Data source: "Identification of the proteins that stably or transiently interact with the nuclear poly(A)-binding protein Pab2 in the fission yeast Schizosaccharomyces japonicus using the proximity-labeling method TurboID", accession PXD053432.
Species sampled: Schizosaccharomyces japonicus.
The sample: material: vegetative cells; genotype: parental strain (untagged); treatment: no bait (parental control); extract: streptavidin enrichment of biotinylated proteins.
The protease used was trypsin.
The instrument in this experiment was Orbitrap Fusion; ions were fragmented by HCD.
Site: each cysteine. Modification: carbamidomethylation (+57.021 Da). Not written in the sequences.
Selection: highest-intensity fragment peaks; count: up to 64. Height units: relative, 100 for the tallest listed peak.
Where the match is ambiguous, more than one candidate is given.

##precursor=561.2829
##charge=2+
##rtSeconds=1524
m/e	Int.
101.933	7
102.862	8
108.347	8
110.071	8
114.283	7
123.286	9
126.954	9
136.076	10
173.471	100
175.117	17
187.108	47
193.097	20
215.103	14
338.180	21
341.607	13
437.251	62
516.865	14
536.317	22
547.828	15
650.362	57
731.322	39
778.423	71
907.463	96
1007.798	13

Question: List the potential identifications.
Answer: DVEQNVVYR (secure)

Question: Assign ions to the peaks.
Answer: 175.117 is y1, 338.180 is y2, 437.251 is y3, 536.317 is y4, 650.362 is y5, 778.423 is y6, 907.463 is y7, 215.103 is b2, 187.108 is a2, 136.076 is imm Y

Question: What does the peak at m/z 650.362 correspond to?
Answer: What appears at m/z 650.362 is y5, namely the last 5 residues (NVVYR), charge 1+.